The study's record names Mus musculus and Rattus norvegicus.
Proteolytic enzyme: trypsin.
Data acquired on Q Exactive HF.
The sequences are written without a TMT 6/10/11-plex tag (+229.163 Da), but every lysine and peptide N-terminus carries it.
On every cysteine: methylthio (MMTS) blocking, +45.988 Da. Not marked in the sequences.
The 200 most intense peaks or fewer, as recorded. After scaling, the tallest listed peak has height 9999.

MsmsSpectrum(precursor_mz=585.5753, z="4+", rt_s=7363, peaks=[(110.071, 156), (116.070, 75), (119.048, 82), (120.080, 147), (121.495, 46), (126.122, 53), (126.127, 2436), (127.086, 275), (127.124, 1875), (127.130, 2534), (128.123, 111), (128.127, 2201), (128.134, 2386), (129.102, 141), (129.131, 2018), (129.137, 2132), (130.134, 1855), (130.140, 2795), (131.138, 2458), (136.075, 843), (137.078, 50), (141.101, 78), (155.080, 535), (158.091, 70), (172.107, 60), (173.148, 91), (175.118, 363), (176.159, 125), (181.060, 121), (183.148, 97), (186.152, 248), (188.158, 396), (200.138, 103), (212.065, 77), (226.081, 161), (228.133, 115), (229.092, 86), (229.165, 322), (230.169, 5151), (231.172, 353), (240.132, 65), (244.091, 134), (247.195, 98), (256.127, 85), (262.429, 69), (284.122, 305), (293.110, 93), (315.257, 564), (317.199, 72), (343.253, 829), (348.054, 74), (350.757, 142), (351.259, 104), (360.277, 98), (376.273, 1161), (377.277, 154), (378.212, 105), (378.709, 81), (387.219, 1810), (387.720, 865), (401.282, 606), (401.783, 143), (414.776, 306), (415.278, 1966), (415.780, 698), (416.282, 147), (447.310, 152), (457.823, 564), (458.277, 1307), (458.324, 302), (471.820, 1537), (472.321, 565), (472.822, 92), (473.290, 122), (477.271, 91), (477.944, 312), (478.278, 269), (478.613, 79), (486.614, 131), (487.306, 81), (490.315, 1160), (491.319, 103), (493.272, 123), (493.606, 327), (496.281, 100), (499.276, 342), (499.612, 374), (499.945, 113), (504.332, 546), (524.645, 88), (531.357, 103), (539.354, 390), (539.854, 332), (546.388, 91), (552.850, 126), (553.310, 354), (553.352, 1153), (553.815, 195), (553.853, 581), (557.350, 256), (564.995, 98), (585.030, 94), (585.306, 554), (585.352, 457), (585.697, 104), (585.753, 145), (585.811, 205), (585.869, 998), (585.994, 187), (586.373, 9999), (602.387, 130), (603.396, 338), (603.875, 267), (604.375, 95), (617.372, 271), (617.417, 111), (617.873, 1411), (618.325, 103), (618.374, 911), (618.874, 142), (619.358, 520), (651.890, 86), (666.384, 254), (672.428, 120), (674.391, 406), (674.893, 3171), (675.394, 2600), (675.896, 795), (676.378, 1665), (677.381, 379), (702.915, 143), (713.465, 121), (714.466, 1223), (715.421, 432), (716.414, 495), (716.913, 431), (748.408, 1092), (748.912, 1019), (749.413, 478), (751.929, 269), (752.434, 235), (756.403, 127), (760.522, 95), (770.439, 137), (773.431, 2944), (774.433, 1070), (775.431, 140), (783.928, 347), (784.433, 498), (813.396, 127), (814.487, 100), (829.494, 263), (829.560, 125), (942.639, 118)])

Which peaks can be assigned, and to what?
376.27	y1+ +K
490.32	y2+ +N
619.36	y3+ +E
676.38	y4+ +G
773.43	y5+ +P
387.22	y5++
343.25	b1+ +L
350.76	b2++ +K
415.28	b3++ +E
942.64	b4+ +I
471.82	b4++
553.35	b5++ +Y
617.87	b6++ +E
674.89	b7++ +N
748.41	b8++ +M[Oxidation]
783.93	b9++ +A
473.29	y2-NH3+
756.40	y5-NH3+
378.21	y5-H2O++
378.71	y5-NH3++
666.38	b7-NH3++
315.26	a1+
127.09	int. PG-CO
155.08	int. PG
226.08	int. EN-H2O
244.09	int. EN
284.12	int. PGE
293.11	int. YE
487.31	int. KE
136.08	Y immonium
230.17	intact tag
126.12	reporter ion
126.13	reporter ion
127.12	reporter ion
127.13	reporter ion
128.12	reporter ion
128.13	reporter ion
128.13	reporter ion
129.13	reporter ion
129.14	reporter ion
130.13	reporter ion
130.14	reporter ion
131.14	reporter ion
137.08	Y immonium isotope
231.17	intact tag isotope
351.26	b2++ isotope
377.28	y1+ isotope
387.72	y5++ isotope
415.78	b3++ isotope
416.28	b3++ 2nd isotope
472.32	b4++ isotope
472.82	b4++ 2nd isotope
491.32	y2+ isotope
553.85	b5++ isotope
618.37	b6++ isotope
618.87	b6++ 2nd isotope
675.39	b7++ isotope
675.90	b7++ 2nd isotope
677.38	y4+ isotope
748.91	b8++ isotope
749.41	b8++ 2nd isotope
774.43	y5+ isotope
775.43	y5+ 2nd isotope
784.43	b9++ isotope

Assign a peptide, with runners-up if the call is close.
LKEIYENM[Oxidation]APGENK
Confidence: fairly high
Next best: LKEIYENMSPGENK (very low)
More than one sequence is compatible with the scan.